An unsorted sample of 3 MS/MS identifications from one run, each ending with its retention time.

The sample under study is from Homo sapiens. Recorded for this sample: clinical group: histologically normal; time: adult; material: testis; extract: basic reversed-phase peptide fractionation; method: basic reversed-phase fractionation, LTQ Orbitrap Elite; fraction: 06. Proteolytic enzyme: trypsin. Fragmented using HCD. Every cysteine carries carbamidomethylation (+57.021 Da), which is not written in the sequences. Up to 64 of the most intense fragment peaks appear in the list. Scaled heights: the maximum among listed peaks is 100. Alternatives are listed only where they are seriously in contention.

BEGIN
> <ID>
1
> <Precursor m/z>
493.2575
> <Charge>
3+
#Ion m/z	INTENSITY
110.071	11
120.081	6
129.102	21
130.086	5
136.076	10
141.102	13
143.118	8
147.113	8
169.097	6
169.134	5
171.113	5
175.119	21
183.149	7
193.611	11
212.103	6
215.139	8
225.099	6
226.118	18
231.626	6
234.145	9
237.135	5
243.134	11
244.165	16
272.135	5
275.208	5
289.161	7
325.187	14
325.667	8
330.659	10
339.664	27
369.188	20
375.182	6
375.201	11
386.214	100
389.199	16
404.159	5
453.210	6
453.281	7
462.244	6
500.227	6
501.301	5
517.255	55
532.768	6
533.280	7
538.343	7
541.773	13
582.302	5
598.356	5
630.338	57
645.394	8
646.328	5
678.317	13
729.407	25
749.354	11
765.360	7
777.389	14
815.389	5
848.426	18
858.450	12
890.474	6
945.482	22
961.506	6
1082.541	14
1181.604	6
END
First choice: APQVHSEVLMPNR
Est. probability: 99%
Assigned peaks: 110.07 [H immonium], 141.10 [a2], 169.10 [b2], 175.12 [y1], 193.61 [y3++], 212.10 [int. PN], 225.10 [int. HS], 226.12 [int. PQ], 237.14 [int. VH], 272.14 [y2-NH3], 289.16 [y2], 325.19 [int. PQV], 369.19 [y3-NH3], 375.18 [b7++], 386.21 [y3], 453.21 [int. VHSE], 462.24 [int. PQVH], 500.23 [y4-NH3], 517.26 [y4], 532.77 [y9-H2O++], 533.28 [b5], 541.77 [y9++], 582.30 [y10-H2O++], 630.34 [y5], 646.33 [y11-H2O++], 678.32 [int. PQVHSE], 729.41 [y6], 749.35 [b7], 848.43 [b8], 858.45 [y7], 945.48 [y8], 961.51 [b9], 1082.54 [y9], 1181.60 [y10]
Retention time: 37.2 min

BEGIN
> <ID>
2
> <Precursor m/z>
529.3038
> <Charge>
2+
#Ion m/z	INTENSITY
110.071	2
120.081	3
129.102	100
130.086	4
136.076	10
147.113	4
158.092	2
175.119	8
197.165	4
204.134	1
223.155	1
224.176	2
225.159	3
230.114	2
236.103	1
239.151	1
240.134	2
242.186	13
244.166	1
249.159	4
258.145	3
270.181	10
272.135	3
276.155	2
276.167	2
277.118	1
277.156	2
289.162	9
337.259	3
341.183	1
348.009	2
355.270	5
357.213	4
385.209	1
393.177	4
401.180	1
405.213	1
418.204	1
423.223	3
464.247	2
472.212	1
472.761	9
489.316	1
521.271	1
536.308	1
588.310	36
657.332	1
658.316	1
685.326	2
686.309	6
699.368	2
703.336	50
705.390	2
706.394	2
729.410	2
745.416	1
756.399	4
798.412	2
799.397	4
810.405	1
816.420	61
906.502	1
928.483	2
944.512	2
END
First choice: IKLN(+0.98)GLENR
Est. probability: 99%
Assigned peaks: 158.09 [y1-NH3], 175.12 [y1], 224.18 [b2-H2O], 225.16 [b2-NH3], 242.19 [b2], 272.14 [y2-NH3], 289.16 [y2], 337.26 [b3-H2O], 355.27 [b3], 357.21 [int. KLN(+0.98)], 401.18 [y3-NH3], 418.20 [y3], 464.25 [y8-NH3++], 472.76 [y8++], 588.31 [y5], 685.33 [y6-H2O], 686.31 [y6-NH3], 703.34 [y6], 798.41 [y7-H2O], 799.40 [y7-NH3], 816.42 [y7], 944.51 [y8]
Retention time: 36.0 min

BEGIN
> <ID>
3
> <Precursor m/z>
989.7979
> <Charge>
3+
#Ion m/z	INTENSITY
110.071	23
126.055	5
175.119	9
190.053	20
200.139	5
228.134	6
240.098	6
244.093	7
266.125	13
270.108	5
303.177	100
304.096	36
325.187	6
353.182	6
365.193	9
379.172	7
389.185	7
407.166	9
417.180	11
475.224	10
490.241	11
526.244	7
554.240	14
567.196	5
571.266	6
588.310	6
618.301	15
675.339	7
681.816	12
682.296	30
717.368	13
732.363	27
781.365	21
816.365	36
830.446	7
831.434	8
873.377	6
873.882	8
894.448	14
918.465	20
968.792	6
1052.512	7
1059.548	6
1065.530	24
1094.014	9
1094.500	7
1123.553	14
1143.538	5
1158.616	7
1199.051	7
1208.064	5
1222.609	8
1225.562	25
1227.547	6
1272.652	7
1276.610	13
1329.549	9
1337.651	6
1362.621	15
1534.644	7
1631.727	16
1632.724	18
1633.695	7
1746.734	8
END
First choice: (+42.01)-M(+15.99)NLHQVLTGAVNPGDHCFSVGSIGDQR
Est. probability: 99%
Assigned peaks: 110.07 [H immonium], 175.12 [y1], 190.05 [b1], 200.14 [int. NL-CO], 228.13 [int. NL], 240.10 [b2-CH4SO], 244.09 [int. DQ], 266.13 [int. HQ], 270.11 [int. PGD], 303.18 [y2], 304.10 [b2], 353.18 [b3-CH4SO], 365.19 [int. NLH], 389.19 [a3], 407.17 [int. PGDH], 417.18 [b3], 475.22 [y4], 490.24 [b4-CH4SO], 526.24 [a4], 554.24 [b4], 567.20 [int. PGDHC], 588.31 [y5], 618.30 [b5-CH4SO], 675.34 [y6], 681.82 [y12++], 682.30 [b5], 717.37 [b13++], 732.36 [y7], 781.37 [b6], 816.37 [y15++], 830.45 [b7-CH4SO], 831.43 [y8], 873.38 [y16++], 873.88 [y16++ M+1], 894.45 [b7], 918.47 [y9], 1052.51 [b9], 1065.53 [y10], 1094.01 [y21++], 1123.55 [b10], 1143.54 [y22++], 1199.05 [y23-NH3++], 1222.61 [b11], 1225.56 [y11], 1362.62 [y12], 1631.73 [y15], 1632.72 [y15 M+1]
Retention time: 71.7 min